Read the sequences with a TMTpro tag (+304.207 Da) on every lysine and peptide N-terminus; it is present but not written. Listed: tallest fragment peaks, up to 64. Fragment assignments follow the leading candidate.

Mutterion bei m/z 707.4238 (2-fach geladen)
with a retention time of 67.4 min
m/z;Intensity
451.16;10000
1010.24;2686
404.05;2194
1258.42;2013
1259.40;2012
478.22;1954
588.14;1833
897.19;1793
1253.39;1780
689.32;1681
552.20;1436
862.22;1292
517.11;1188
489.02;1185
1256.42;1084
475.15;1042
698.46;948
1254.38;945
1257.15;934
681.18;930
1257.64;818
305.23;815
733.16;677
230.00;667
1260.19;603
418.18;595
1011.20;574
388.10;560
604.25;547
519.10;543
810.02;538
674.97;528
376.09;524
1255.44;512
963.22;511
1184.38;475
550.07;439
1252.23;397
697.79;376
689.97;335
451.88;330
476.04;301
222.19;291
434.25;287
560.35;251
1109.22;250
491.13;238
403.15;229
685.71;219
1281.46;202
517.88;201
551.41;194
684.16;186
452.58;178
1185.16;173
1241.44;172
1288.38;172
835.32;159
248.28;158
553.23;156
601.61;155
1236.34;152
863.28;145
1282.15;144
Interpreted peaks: 376.09 [a1] | 404.05 [b1] | 451.16 [y1] | 489.02 [a2] | 517.11 [b2] | 552.20 [y2] | 553.23 [y2+i] | 604.25 [b3] | 681.18 [y3] | 698.46 [precursor-H2O^2] | 733.16 [b4] | 862.22 [b5] | 863.28 [b5+i] | 897.19 [y5] | 963.22 [b6] | 1010.24 [y6] | 1011.20 [y6+i]
Potential peptides:
- VISEETK [0.99]
Chemical formula: C50[13C]14H110N10[15N]4O20
Calculated monoisotopic mass: 1412.8372 Da
Error: -2.9 ppm
Intensity explained: 49%
Bond coverage: 6 of 6
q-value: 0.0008

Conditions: The sample analysed here came from Bacillus phage SPO1. Sample conditions: material: phage-infected cell lysate; extract: soluble protein after heat treatment (PISA); multiplexed conditions: buffer control, 3′3′-cGAMP 200 µM, 3′3′-cGG 200 µM; heat gradient 48–58 °C. The protease here was trypsin. The peptide ions were fragmented by CID; the mass spectrometer was Orbitrap Eclipse. Low-resolution MS/MS; allow 0.5 m/z on fragment masses.